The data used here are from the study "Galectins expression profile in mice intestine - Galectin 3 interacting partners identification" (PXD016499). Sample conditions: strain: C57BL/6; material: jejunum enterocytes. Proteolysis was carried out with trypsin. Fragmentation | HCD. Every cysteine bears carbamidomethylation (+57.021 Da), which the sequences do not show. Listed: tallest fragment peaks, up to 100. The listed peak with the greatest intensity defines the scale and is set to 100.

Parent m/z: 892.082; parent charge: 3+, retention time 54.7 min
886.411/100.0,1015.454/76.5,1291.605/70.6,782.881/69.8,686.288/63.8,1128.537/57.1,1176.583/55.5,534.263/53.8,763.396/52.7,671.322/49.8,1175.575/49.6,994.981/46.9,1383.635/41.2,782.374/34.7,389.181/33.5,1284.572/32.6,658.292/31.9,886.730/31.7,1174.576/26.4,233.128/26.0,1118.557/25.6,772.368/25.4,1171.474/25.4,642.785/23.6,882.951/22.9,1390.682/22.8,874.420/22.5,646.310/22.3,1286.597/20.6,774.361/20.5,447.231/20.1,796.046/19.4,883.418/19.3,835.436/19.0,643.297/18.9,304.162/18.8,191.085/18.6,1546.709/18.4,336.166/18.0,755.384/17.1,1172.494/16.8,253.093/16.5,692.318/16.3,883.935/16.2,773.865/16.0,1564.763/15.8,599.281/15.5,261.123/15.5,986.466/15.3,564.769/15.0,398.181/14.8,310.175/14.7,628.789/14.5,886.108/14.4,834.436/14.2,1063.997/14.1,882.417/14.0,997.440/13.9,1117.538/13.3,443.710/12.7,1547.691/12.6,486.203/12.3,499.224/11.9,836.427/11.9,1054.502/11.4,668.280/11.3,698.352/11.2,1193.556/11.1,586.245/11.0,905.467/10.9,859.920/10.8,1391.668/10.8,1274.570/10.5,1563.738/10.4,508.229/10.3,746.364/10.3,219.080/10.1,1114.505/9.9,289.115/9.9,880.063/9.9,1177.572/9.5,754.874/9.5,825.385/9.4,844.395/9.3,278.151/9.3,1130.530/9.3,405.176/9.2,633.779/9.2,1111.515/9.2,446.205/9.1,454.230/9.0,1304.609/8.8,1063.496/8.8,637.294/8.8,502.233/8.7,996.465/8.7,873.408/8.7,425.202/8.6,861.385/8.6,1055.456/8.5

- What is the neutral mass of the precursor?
  2673.224 Da, calculated as (m/z − 1.00728) × 3.

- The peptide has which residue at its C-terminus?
  Arginine (R).

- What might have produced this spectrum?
  GSGSPYHPVCELVYLENTHSSAGGR
Estimated confidence: 99%

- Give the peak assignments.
  447.231: y5
534.263: y6
671.322: y7
336.166: y7^2
772.368: y8
886.411: y9
443.710: y9^2
1015.454: y10
508.229: y10^2
1128.537: y11
564.769: y11^2
1291.605: y12
646.310: y12^2
1390.682: y13
994.981: y18^2
1063.496: y19^2
289.115: b4
686.288: b7
882.417: b9
1171.474: b11
586.245: b11^2
1284.572: b12
642.785: b12^2
1383.635: b13
692.318: b13^2
1546.709: b14
773.865: b14^2
1114.505: b20^2
1193.556: b22^2
997.440: y10-H2O
499.224: y10-H2O^2
1111.515: y11-NH3
1274.570: y12-NH3
637.294: y12-H2O^2
986.466: y18-NH3^2
1054.502: y19-H2O^2
668.280: b7-H2O
633.779: b12-H2O^2
658.292: a7
233.128: internal PY-CO
261.123: internal PY
398.181: internal PYH
405.176: internal GSPY
486.203: internal PVCE
502.233: internal VCEL
599.281: internal PVCEL
698.352: internal PVCELV
774.361: b14^2+i
1063.997: y19^2+i
Another precursor seems to contribute: M[Oxidation]APYQGPDAAPGALDYK, 2+, precursor 890.92. Ions: b2 219.080, y2 310.175, y3 425.202, y7 763.396, y8 834.436, y9 905.467, y12 1174.576